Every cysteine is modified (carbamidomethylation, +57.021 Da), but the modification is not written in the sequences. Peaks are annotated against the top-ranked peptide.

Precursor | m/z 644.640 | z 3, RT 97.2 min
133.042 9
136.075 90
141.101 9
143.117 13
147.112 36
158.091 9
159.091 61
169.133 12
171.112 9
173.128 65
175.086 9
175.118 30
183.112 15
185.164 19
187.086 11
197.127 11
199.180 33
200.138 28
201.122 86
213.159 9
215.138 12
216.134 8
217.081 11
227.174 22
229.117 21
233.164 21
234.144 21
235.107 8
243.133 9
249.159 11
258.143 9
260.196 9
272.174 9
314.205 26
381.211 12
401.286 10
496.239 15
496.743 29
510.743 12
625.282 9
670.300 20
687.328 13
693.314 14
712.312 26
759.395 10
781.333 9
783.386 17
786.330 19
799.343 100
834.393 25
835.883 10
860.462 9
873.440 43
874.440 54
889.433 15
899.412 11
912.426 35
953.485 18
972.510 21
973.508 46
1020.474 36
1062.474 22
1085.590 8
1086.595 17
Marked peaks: 147.112 -> y1 | 234.144 -> y2 | 381.211 -> y3 | 496.239 -> y4 | 625.282 -> y5 | 712.312 -> y6 | 799.343 -> y7 | 912.426 -> y8 | 687.328 -> b6 | 834.393 -> b7 | 1020.474 -> b8 | 510.743 -> b8 2+ | 216.134 -> y2-H2O | 781.333 -> y7-H2O | 670.300 -> b6-NH3 | 159.091 -> immonium W
Shortlist:
#1 KKEDGEFWISSEDFSK: 0.99
Formula: C87H126N20O30; Intensity explained: 30%; Cleavages seen: 10 of 15; From protein: Calpain 12 (capn12, A0A671VZW4); Protein's organism: Sparus aurata; Measured neutral mass: 1930.898 Da; Stretches of unproven order: K1-E6
Another precursor seems to contribute: SLLVNNEDLLR (2+), giving 175.118 -> y1 | 201.122 -> b2 | 314.205 -> b3 | 401.286 -> y3 | 759.395 -> y6 | 873.440 -> y7 | 972.510 -> y8 | 1085.590 -> y9

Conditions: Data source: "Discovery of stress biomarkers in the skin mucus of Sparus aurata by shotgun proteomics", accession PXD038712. Material from Sparus aurata was analysed. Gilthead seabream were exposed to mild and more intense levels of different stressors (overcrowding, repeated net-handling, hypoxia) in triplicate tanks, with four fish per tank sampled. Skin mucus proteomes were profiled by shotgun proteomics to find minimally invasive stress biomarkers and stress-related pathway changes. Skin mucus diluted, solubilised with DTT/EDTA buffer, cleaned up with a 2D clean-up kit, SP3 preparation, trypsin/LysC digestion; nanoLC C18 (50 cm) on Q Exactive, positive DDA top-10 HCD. Conditions of this sample: material: skin mucus; treatment: hypoxia. The proteins underwent trypsin digestion. Instrument | Q Exactive.